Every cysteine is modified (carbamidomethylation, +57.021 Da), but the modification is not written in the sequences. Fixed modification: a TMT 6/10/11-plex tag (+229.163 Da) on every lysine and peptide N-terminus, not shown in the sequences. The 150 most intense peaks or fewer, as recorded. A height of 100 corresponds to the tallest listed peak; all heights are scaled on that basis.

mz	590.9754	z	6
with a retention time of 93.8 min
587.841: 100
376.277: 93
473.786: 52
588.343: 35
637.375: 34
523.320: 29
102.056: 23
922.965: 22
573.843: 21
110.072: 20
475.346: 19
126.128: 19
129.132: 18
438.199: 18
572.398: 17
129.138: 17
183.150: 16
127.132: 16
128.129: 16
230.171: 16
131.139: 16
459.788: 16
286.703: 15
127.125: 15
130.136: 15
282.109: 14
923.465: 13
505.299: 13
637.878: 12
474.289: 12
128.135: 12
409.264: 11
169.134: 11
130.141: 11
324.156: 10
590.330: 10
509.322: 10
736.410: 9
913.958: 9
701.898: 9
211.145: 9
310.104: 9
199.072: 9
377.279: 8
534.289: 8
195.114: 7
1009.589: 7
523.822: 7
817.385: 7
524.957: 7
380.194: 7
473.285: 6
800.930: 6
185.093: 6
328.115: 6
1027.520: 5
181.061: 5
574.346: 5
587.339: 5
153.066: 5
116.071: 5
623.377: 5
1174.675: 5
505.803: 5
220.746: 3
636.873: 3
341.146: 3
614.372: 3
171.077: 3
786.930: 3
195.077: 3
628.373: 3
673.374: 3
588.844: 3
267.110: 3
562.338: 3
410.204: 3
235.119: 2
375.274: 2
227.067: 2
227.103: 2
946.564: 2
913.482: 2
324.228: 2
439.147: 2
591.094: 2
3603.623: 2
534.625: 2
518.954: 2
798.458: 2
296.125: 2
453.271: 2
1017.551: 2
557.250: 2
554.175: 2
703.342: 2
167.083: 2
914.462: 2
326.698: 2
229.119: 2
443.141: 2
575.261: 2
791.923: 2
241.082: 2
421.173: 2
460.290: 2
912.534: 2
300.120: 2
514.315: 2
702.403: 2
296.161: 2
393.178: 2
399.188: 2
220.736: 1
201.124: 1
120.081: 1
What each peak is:
- y1 +K, 376.277
- y2 +V, 475.346
- y3 +P, 572.398
- y3^2+, 286.703
- y6 +PEN, 912.534
- y7 +P, 1009.589
- y7^2+, 505.299
- b3^2+ +KTE, 409.264
- b4 +E, 946.564
- b4^2+, 473.786
- b5^2+ +V, 523.320
- b6 +E, 1174.675
- b6^2+, 587.841
- b7^2+ +V, 637.375
- b8^2+ +E, 701.898
- y5-17, 798.458
- y14-17^2+, 913.482
- b5-18^2+, 514.315
- b7-18^2+, 628.373
- b9-98^2+, 736.410
- b10-98^2+, 800.930
- b12-98^2+, 922.965
- PI-28 internal, 183.150
- PP internal, 195.114
- EV-28 internal, 201.124
- PI internal, 211.145
- PE internal, 227.103
- EV internal, 229.119
- HP internal, 235.119
- EH internal, 267.110
- PPE internal, 324.156
- PIL internal, 324.228
- PEN internal, 341.146
- LEH internal, 380.194
- PPEN internal, 438.199
- PILE internal, 453.271
- PILEH internal, 590.330
- immonium E, 102.056
- immonium H, 110.072
- tag ion, 230.171
- tag reporter, 126.128
- tag reporter, 127.125
- tag reporter, 127.132
- tag reporter, 128.129
- tag reporter, 128.135
- tag reporter, 129.132
- tag reporter, 129.138
- tag reporter, 130.136
- tag reporter, 130.141
- tag reporter, 131.139
- y1 iso1, 377.279
- b4^2+ iso1, 474.289
- y7^2+ iso1, 505.803
- b5^2+ iso1, 523.822
- b6^2+ iso1, 588.343
- b6^2+ iso2, 588.844
- b7^2+ iso1, 637.878
- b8^2+ iso1, 702.403
- b12-98^2+ iso1, 923.465
Possible peptides:
1) KTEEVEVES[+79.9663]EEDPILEHPPENPVK [0.99]
Mods: phosphorylation on S9 | Theoretical neutral mass: 3539.7893 Da | Bond coverage: 11 of 23 | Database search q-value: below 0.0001 | Taxon: Mus musculus | Precursor neutral mass: 3539.809 Da

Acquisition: The biological source of the sample is Mus musculus. Sample conditions: method: TMT labelled, phosphopeptide enrichment, LC-MS/MS. Digested with trypsin. The data were collected using HCD fragmentation.